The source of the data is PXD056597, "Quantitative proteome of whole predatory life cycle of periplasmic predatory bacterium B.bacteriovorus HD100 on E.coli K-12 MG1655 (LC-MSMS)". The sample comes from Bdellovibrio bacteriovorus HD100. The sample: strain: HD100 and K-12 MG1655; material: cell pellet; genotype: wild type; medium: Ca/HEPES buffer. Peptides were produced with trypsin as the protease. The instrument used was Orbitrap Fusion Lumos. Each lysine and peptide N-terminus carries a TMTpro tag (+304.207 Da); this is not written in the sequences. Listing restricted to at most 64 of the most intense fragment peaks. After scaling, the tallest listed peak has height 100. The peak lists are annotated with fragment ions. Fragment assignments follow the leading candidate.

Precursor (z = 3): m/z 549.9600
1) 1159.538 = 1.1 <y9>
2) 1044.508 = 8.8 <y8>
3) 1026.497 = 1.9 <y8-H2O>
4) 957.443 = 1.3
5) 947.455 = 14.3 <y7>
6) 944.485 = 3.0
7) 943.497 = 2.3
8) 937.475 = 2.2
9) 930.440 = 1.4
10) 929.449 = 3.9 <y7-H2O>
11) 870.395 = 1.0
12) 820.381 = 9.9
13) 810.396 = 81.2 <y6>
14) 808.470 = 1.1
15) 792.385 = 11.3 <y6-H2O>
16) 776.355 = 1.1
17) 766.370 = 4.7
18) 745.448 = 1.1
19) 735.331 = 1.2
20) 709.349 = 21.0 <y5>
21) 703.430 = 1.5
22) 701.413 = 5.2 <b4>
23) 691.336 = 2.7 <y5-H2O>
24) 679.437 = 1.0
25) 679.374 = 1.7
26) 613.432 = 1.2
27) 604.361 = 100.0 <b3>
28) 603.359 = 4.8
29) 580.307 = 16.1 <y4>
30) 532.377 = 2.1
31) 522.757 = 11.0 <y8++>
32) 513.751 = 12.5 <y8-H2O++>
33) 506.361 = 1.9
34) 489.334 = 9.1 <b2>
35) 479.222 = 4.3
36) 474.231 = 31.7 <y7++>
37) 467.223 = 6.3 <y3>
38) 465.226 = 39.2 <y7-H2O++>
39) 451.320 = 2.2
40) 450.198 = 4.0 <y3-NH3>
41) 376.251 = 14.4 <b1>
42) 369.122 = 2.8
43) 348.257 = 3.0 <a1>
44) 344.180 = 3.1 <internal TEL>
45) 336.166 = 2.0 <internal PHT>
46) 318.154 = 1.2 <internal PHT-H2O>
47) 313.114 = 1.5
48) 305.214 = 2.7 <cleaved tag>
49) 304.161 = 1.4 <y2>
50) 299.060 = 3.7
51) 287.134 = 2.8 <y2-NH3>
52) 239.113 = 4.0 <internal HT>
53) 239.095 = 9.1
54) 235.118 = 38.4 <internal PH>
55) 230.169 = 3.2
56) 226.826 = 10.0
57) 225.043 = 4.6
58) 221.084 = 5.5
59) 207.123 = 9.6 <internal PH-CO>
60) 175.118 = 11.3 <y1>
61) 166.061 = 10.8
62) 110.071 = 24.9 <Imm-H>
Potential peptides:
#1 ALDPHTELYER (0.99)
Modified residues: only the fixed ones | Chemical formula: C67[13C]7H115N17[15N]2O23 | Calculated monoisotopic mass: 1646.8589 Da | Error: -0.4 ppm | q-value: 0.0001 | Protein match: Uncharacterized protein (Bd2356, Q6MKN2) | Species: Bdellovibrio bacteriovorus | Neutral mass: 1646.858 Da | Order not fixed by the main ion series: none